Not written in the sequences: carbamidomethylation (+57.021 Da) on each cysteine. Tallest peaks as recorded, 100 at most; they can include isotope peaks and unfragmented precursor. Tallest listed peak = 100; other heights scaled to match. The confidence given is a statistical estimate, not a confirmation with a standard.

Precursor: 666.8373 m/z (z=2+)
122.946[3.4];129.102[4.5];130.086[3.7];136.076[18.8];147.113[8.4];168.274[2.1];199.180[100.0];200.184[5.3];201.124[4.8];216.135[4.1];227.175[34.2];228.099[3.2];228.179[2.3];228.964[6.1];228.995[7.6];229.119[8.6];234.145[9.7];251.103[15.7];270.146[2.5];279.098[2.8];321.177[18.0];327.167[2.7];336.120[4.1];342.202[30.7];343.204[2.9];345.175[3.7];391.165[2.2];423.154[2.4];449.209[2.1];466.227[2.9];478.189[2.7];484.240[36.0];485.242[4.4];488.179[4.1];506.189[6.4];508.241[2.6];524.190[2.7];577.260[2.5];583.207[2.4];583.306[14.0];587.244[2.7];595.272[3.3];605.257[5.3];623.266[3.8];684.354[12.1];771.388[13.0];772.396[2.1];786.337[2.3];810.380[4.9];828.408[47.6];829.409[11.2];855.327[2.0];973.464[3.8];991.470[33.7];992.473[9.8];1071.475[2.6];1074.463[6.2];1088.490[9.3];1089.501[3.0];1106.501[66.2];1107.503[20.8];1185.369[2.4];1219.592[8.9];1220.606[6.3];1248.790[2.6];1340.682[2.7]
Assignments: 199.180 is a2; 1106.501 is y10; 828.408 is y8; 484.240 is y4; 227.175 is b2; 991.470 is y9; 342.202 is b3; 1107.503 is y10 isotope; 136.076 is Imm-Y; 321.177 is y3; 251.103 is int YS; 583.306 is y5; 771.388 is y7; 684.354 is y6; 829.409 is y8 isotope; 992.473 is y9 isotope; 234.145 is y2; 1088.490 is y10-H2O; 1219.592 is y11; 229.119 is int LD; 147.113 is y1; 200.184 is a2 isotope; 201.124 is int TV; 129.102 is y1-H2O; 485.242 is y4 isotope; 216.135 is y2-H2O; 336.120 is int DYG; 973.464 is y9-H2O; 130.086 is y1-NH3; 345.175 is int GSTV; 1089.501 is y10-H2O isotope; 466.227 is y4-H2O; 343.204 is b3 isotope; 279.098 is int DY; 423.154 is int DYGS; 228.179 is b2 isotope; 772.396 is y7 isotope
Putative peptide: LLDYGSTVYSSK 99%
Calculated monoisotopic mass: 1331.6609 Da
Bond coverage: 11 of 11
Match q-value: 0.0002
Measured neutral mass: 1331.660 Da

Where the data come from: Conditions of this sample: organism: Metallosphaera javensis; material: whole cells; treatment: none (host monoculture). Digestion protease: trypsin. Peptides were fragmented with HCD and the spectra were recorded on Orbitrap Exploris 480.